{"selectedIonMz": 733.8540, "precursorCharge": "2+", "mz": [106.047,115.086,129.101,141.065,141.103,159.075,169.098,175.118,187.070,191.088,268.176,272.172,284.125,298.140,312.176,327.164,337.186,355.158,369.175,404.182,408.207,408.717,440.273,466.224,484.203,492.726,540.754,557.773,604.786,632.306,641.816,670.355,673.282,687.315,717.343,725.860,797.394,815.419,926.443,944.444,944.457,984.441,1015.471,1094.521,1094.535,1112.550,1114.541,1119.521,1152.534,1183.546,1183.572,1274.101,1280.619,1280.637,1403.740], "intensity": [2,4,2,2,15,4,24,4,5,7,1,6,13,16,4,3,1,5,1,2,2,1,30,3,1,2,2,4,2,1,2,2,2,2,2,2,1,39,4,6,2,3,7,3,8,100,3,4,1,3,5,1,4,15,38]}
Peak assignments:
- y3+ +HRK, 440.273
- y6+ +PYD, 815.419
- y6++, 408.207
- y7+ +E, 944.457
- y9+ +PA, 1112.550
- y10+ +A, 1183.572
- y11+ +P, 1280.637
- b2+ +GE, 187.070
- b3+ +P, 284.125
- b4+ +A, 355.158
- y1-H2O+, 129.101
- y6-H2O+, 797.394
- y7-H2O+, 926.443
- y9-H2O+, 1094.535
- y11-NH3++, 632.306
- a2+, 159.075
- a4+, 327.164
- internal PA-CO, 141.103
- internal PA, 169.098
- internal EPA, 298.140
- internal PAPA, 337.186
- internal APAE, 369.175
- internal PAEPYD, 673.282
Top candidate: GEPAPAEPYDHRK [very high, 99%]
Modified residues: none; Molecular formula: C64H95N19O21; Theoretical neutral mass: 1465.6950 Da; Matched intensity: 70%; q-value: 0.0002; Protein match: 1-acyl-sn-glycerol-3-phosphate acyltransferase (plsC2, A0ABY3YYE6); Location: 223-235; Precursor neutral mass: 1465.693 Da; Residues the ladder does not order: G1-E2, P5-A6, P8-D10, H11-K13

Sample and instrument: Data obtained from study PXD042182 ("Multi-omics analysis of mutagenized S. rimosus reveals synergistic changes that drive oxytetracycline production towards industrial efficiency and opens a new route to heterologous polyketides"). Organism(s): Streptomyces rimosus subsp. rimosus. Multi-omics comparison of wild-type Streptomyces rimosus with a classical-mutagenesis oxytetracycline hyperproducer, and a derivative in which the oxytetracycline cluster was deleted, grown in mannitol minimal medium. Label-free proteomes were taken during the oxytetracycline production phase (24 h) in biological triplicates. The runs here are MaxQuant peak-list partitions that each contain spectra from all samples. The sample: material: cells. Digest: trypsin. Analysis was carried out on Q Exactive HF. Fragment peaks have been charge-reduced to 1+ wherever their charge could be determined.